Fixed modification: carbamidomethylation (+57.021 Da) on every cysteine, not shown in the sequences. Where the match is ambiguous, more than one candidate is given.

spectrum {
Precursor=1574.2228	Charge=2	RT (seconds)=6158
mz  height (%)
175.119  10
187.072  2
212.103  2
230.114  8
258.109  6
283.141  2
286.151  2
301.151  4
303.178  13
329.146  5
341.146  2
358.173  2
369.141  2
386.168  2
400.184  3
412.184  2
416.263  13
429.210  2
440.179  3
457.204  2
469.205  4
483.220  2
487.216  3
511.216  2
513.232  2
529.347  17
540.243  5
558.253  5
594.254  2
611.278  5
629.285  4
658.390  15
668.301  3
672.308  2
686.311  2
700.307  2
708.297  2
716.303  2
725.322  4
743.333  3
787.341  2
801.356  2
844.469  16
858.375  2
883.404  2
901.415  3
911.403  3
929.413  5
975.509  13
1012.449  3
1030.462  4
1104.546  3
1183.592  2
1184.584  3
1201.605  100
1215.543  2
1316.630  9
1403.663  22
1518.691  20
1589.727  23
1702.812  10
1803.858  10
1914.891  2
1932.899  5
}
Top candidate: TQAGEAAGGWTGQETLADSDPEMWELLQR
Certainty: secure, 99%
PTMs: none
Calculated mass: 3146.4251 Da
Error: +1.9 ppm
Matched intensity: 92%
Residues whose order the peaks leave open: T1-Q2, G12-Q13
Assigned peaks:
y1: 175.119
internal GE: 187.072
b2-H2O: 212.103
b2: 230.114
internal QE: 258.109
b3-H2O: 283.141
y2-NH3: 286.151
b3: 301.151
y2: 303.178
internal AGEA: 329.146
b4-NH3: 341.146
b4: 358.173
internal QAGE: 386.168
y3: 416.263
internal WEL: 429.210
b5-H2O: 469.205
b5: 487.216
y4: 529.347
b6-H2O: 540.243
b6: 558.253
b7-H2O: 611.278
b7: 629.285
y5: 658.390
b8-H2O: 668.301
b8: 686.311
b9-H2O: 725.322
b9: 743.333
y6: 844.469
a10: 901.415
b10-H2O: 911.403
b10: 929.413
y7: 975.509
b11-H2O: 1012.449
b11: 1030.462
y8: 1104.546
y9-H2O: 1183.592
y9-NH3: 1184.584
y9: 1201.605
b13: 1215.543
y10: 1316.630
y11: 1403.663
y12: 1518.691
y13: 1589.727
y14: 1702.812
y15: 1803.858
y16-H2O: 1914.891
y16: 1932.899

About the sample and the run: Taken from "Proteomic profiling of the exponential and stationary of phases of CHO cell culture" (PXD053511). The sample was taken from Cricetulus griseus. Conditions of this sample: strain: CHO-K1GS (non-antibody producing); material: cell pellet; medium: CD FortiCHO with 4 mM L-glutamine; treatment: cycloheximide before harvest; dose: 100 µg/ml for 5 min; time: 96 h (exponential phase). Protein cleavage by trypsin. Spectra from Orbitrap Eclipse, fragmentation method HCD.